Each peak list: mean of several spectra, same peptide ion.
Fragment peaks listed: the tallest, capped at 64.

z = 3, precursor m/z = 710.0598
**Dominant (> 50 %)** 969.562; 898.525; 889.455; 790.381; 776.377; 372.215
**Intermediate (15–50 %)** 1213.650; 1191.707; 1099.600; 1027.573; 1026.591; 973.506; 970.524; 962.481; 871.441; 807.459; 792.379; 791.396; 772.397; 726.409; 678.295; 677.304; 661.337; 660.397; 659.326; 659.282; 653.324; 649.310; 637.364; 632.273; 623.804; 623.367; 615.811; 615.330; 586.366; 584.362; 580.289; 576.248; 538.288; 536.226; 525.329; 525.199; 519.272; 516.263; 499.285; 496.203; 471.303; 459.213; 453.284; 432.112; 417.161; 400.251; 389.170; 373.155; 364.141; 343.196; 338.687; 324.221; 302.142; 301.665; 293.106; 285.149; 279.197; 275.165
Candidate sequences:
- EAAYEILVAAAGASGGLIVPQK, 90%
Share of listed intensity explained: 38%
Stretches of unproven order: E1-I6, S14-L17, Q21-K22
Peak labels: y2 275.17 | y3 372.22 | y4 471.30 | y5 584.36 | y9 898.53 | y10 969.56 | y11 1026.59 | y16++ 726.41 | b6 677.30 | b7 790.38 | b8 889.46 | b4-H2O 417.16 | b6-H2O 659.28 | b7-H2O 772.40 | b8-H2O 871.44 | a6 649.31 | AYE internal 364.14 | YEIL internal 519.27 | b7 iso1 791.40

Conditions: Organism: Zea mays. These are CID spectra.